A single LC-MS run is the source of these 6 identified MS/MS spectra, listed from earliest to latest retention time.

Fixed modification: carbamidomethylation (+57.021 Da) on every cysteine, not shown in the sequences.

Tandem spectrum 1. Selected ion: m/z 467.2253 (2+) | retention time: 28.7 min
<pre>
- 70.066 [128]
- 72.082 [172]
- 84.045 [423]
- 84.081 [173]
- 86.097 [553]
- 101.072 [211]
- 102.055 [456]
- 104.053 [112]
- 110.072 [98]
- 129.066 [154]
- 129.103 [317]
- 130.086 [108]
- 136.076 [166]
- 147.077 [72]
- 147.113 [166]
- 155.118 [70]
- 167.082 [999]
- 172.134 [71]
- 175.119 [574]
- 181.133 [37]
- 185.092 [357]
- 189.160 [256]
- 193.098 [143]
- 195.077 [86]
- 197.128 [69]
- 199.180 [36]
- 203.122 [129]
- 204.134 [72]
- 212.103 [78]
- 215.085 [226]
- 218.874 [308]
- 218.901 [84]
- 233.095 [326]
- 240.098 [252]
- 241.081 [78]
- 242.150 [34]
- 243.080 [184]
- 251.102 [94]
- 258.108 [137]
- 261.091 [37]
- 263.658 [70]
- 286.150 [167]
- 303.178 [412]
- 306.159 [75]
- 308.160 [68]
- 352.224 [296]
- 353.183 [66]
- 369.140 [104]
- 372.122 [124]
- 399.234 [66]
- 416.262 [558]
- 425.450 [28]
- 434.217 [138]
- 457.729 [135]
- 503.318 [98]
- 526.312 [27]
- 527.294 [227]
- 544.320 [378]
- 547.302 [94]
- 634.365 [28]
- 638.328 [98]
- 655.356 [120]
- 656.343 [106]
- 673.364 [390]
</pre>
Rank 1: EMEQLQR (confidence 99%)
Precursor error: -2.7 ppm | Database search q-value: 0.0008 | Stretches of unproven order: E1-M2
Interpreted peaks: 175.119 y(1) | 303.178 y(2) | 416.262 y(3) | 544.320 y(4) | 673.364 y(5) | 261.091 b(2) | 286.150 y(2)-17 | 399.234 y(3)-17 | 526.312 y(4)-18 | 527.294 y(4)-17 | 655.356 y(5)-18 | 656.343 y(5)-17 | 243.080 b(2)-18 | 372.122 b(3)-18 | 102.055 a(1) | 233.095 a(2) | 240.098 EQ-18 internal | 242.150 QL internal | 258.108 EQ internal | 84.045 E-18 immonium | 86.097 L/I immonium | 101.072 Q immonium | 104.053 M immonium

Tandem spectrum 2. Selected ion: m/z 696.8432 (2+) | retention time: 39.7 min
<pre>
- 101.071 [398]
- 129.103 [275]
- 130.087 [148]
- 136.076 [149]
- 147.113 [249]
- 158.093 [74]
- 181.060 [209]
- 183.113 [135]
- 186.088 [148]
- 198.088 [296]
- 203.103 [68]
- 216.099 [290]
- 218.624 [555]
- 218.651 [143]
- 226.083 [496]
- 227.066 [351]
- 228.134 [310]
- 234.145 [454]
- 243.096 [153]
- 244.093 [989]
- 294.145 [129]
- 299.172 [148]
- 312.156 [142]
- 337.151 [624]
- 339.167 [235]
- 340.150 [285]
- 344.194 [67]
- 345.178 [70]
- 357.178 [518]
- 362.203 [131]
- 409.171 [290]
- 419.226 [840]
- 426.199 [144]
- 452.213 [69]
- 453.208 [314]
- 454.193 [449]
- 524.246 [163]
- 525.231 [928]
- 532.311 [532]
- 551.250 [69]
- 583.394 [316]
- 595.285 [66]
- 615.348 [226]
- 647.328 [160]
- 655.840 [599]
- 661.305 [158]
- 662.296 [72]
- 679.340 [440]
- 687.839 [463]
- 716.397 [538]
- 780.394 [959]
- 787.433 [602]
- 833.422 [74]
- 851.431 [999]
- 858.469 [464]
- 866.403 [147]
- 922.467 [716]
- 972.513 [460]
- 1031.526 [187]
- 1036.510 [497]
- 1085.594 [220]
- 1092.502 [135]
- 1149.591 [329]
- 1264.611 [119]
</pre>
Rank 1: QDLNAATM[+15.9949]LGQSK (confidence 99%)
Precursor error: +0.3 ppm | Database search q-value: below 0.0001 | Stretches of unproven order: none
Interpreted peaks: 147.113 y(1) | 234.145 y(2) | 362.203 y(3) | 419.226 y(4) | 532.311 y(5) | 679.340 y(6) | 780.394 y(7) | 851.431 y(8) | 922.467 y(9) | 1036.510 y(10) | 1149.591 y(11) | 1264.611 y(12) | 244.093 b(2) | 357.178 b(3) | 129.103 y(1)-18 | 130.087 y(1)-17 | 344.194 y(3)-18 | 345.178 y(3)-17 | 615.348 y(6)-64 | 716.397 y(7)-64 | 787.433 y(8)-64 | 833.422 y(8)-18 | 858.469 y(9)-64 | 972.513 y(10)-64 | 1085.594 y(11)-64 | 226.083 b(2)-18 | 227.066 b(2)-17 | 339.167 b(3)-18 | 340.150 b(3)-17 | 453.208 b(4)-18 | 454.193 b(4)-17 | 524.246 b(5)-18 | 525.231 b(5)-17 | 595.285 b(6)-18 | 101.071 a(1) | 216.099 a(2) | 687.839 parent-18^2 | 158.093 NA-28 internal | 186.088 NA internal | 228.134 LN internal | 299.172 LNA internal

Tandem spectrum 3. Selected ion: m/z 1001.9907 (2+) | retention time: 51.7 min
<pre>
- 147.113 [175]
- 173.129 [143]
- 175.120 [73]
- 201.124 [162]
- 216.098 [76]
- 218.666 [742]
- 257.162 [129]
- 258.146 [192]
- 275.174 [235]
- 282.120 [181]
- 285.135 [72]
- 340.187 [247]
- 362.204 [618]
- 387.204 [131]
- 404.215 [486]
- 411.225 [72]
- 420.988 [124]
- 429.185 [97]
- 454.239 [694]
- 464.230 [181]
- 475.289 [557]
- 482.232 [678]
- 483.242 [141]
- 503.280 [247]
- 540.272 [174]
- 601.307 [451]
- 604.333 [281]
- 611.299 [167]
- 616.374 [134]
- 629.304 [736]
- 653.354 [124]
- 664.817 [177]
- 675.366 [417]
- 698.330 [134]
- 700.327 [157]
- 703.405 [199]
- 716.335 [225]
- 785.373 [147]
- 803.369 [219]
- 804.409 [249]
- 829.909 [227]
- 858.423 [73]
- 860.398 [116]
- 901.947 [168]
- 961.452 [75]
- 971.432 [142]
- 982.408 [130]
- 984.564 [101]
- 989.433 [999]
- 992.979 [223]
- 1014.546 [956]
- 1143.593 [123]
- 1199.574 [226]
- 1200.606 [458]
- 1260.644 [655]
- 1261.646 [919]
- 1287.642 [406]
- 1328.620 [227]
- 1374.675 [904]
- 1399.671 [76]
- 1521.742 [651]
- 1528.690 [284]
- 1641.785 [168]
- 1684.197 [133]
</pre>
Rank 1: SLSGHFSSGEPLEAELSQK (confidence 99%)
Precursor error: +1.2 ppm | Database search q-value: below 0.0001 | Stretches of unproven order: S1-L2, P11-L12
Interpreted peaks: 147.113 y(1) | 275.174 y(2) | 362.204 y(3) | 475.289 y(4) | 604.333 y(5) | 675.366 y(6) | 804.409 y(7) | 1014.546 y(9) | 1143.593 y(10) | 1200.606 y(11) | 1287.642 y(12) | 1374.675 y(13) | 1521.742 y(14) | 829.909 y(15)^2 | 858.423 y(16)^2 | 901.947 y(17)^2 | 201.124 b(2) | 482.232 b(5) | 629.304 b(6) | 716.335 b(7) | 803.369 b(8) | 860.398 b(9) | 989.433 b(10) | 1199.574 b(12) | 1328.620 b(13) | 664.817 b(13)^2 | 1399.671 b(14) | 700.327 b(14)^2 | 1528.690 b(15) | 1641.785 b(16) | 257.162 y(2)-18 | 258.146 y(2)-17 | 464.230 b(5)-18 | 611.299 b(6)-18 | 698.330 b(7)-18 | 785.373 b(8)-18 | 971.432 b(10)-18 | 173.129 a(2) | 454.239 a(5) | 601.307 a(6) | 992.979 parent-18^2 | 216.098 SQ internal | 282.120 SGH internal | 285.135 HF internal | 340.187 EPL internal | 411.225 PLEA internal | 429.185 SGHF internal | 653.354 PLEAEL internal

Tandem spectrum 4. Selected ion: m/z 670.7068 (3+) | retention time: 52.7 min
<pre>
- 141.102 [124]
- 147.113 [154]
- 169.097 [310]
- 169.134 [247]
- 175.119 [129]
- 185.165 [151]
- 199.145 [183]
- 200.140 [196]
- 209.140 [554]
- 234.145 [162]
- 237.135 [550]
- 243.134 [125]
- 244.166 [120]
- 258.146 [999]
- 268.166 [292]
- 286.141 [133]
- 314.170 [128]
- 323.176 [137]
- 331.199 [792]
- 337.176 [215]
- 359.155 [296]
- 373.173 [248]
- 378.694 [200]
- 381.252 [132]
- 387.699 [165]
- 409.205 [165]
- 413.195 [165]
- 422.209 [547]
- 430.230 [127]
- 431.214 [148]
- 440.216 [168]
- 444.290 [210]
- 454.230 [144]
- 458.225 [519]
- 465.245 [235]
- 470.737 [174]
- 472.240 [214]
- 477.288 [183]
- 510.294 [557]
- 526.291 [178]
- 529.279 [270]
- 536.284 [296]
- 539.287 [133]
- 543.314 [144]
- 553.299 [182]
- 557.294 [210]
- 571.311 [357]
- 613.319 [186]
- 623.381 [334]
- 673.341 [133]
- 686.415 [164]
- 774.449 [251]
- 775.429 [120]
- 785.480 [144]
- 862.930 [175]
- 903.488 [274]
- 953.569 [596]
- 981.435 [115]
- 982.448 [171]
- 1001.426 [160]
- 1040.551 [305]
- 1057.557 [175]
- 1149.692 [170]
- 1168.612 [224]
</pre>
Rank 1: HVIDAHTSPVPAVLEIPSK (confidence 99%)
Precursor error: +2.0 ppm | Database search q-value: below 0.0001 | Stretches of unproven order: H1-V2, I3-D4, P9-V10, P11-A12, L14-I16
Interpreted peaks: 147.113 y(1) | 234.145 y(2) | 331.199 y(3) | 686.415 y(6) | 785.480 y(7) | 953.569 y(9) | 477.288 y(9)^2 | 1149.692 y(11) | 237.135 b(2) | 465.245 b(4) | 536.284 b(5) | 673.341 b(6) | 337.176 b(6)^2 | 387.699 b(7)^2 | 431.214 b(8)^2 | 1057.557 b(10) | 529.279 b(10)^2 | 613.319 b(12)^2 | 314.170 y(3)-17 | 378.694 b(7)-18^2 | 422.209 b(8)-18^2 | 470.737 b(9)-18^2 | 209.140 a(2) | 141.102 PA-28 internal | 169.097 PA internal | 243.134 LE internal | 268.166 VPA internal | 286.141 TSP internal | 381.252 PAVL internal | 510.294 PAVLE internal | 623.381 PAVLEI internal

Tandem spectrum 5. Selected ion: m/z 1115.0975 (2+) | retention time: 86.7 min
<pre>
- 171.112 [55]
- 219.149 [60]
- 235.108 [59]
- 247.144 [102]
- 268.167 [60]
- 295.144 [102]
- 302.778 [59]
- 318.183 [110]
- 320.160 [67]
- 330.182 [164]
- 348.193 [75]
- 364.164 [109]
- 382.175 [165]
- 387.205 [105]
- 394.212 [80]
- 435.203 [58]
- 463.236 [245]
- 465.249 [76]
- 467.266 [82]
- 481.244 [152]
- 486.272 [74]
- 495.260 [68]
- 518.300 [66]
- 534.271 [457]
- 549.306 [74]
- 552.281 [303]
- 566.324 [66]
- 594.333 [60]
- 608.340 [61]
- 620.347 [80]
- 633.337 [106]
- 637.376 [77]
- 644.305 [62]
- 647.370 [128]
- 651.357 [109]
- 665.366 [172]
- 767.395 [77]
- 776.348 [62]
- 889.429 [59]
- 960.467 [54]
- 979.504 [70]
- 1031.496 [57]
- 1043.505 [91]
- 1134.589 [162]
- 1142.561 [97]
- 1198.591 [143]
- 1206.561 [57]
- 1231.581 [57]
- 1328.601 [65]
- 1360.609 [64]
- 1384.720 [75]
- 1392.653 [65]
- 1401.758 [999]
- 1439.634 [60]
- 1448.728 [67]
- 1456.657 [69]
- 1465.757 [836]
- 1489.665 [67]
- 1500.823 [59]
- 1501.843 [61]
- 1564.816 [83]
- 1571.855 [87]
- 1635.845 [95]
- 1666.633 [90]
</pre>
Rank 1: LSFFVAVPAVGLCM[+15.9949]LNAYLK (confidence 90%)
Precursor error: +3.0 ppm | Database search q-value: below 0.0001 | Stretches of unproven order: L1-F3, P8-V10, G11-L15, N16-K20
Interpreted peaks: 608.340 y(5) | 1198.591 y(10) | 1465.757 y(13) | 1564.816 y(14) | 1635.845 y(15) | 348.193 b(3) | 495.260 b(4) | 594.333 b(5) | 665.366 b(6) | 1401.758 y(13)-64 | 1448.728 y(13)-17 | 1500.823 y(14)-64 | 1571.855 y(15)-64 | 330.182 b(3)-18 | 467.266 a(4) | 268.167 AVP internal | 318.183 FVA internal | 364.164 SFF-18 internal | 382.175 SFF internal | 394.212 FFV internal | 465.249 FFVA internal | 481.244 SFFV internal

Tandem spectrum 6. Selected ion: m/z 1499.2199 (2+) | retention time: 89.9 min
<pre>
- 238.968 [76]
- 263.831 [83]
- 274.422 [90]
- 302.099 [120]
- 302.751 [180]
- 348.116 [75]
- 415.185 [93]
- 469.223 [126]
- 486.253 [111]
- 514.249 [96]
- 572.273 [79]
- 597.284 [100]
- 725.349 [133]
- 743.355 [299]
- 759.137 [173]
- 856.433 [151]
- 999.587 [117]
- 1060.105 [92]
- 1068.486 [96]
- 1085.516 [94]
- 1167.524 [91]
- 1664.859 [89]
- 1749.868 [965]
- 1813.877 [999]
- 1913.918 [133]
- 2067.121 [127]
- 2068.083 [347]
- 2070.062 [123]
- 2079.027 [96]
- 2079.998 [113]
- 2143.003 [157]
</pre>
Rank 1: VGDEITQINDVPALEMTFNEALQM[+15.9949]FR (confidence 85%)
Precursor error: -0.2 ppm | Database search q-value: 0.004 | Stretches of unproven order: V1-I5, T6-Q7, N9-D10, P12-L22, M24-R26
Interpreted peaks: 469.223 y(3) | 597.284 y(4) | 1813.877 y(15) | 514.249 b(5) | 743.355 b(7) | 856.433 b(8) | 1085.516 b(10) | 1749.868 y(15)-64 | 725.349 b(7)-18 | 1068.486 b(10)-17 | 486.253 a(5) | 302.099 GDE internal | 415.185 GDEI internal

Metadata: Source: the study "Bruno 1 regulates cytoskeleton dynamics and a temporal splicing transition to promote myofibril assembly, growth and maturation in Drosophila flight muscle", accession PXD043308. Species of origin: Drosophila melanogaster. Experimental condition: material: flight muscle. The protein sample was treated with trypsin for digestion. The mass spectrometer used was Q Exactive HF, with HCD as the fragmentation method.